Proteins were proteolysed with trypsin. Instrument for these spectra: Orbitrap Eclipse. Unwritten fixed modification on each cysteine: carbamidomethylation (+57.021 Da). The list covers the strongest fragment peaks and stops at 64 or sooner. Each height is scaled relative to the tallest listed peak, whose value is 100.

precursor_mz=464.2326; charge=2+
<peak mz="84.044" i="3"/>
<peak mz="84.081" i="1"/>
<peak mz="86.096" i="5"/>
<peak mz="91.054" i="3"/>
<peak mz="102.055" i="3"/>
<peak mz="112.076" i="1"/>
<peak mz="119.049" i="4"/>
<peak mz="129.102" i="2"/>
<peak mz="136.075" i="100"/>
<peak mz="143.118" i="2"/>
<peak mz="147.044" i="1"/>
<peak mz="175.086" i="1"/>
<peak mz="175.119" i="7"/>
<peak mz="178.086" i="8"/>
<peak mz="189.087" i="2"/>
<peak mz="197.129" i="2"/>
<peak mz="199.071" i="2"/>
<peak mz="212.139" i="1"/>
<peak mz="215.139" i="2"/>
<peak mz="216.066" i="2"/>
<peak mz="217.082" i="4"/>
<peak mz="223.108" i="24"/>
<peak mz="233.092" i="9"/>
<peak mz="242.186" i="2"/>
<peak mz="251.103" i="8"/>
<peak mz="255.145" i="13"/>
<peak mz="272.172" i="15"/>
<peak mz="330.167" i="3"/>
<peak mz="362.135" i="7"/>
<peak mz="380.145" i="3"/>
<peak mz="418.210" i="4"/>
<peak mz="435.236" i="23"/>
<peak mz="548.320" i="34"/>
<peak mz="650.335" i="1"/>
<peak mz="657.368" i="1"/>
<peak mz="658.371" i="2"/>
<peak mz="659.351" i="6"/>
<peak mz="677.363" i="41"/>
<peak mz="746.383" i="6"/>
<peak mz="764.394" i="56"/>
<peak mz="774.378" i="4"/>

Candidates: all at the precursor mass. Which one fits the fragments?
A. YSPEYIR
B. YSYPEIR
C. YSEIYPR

Answer C: YSEIYPR. Totals of matched b and y ions: 4 for A, 4 for B and 8 for C.

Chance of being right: 0.99
Identified fragments:
ion	m/z
y1 +R	175.119
y2 +P	272.172
y3 +Y	435.236
y4 +I	548.320
y5 +E	677.363
y6 +S	764.394
b2 +YS	251.103
b3 +E	380.145
y2-NH3	255.145
y3-NH3	418.210
y5-H2O	659.351
y6-H2O	746.383
b2-H2O	233.092
b3-H2O	362.135
a2	223.108
internal-SE-CO	189.087
internal-SE-H2O	199.071
internal-SE	217.082
internal-SEI	330.167
imm(E-H2O)	84.044
imm(L/I)	86.096
imm(E)	102.055
imm(Y)	136.075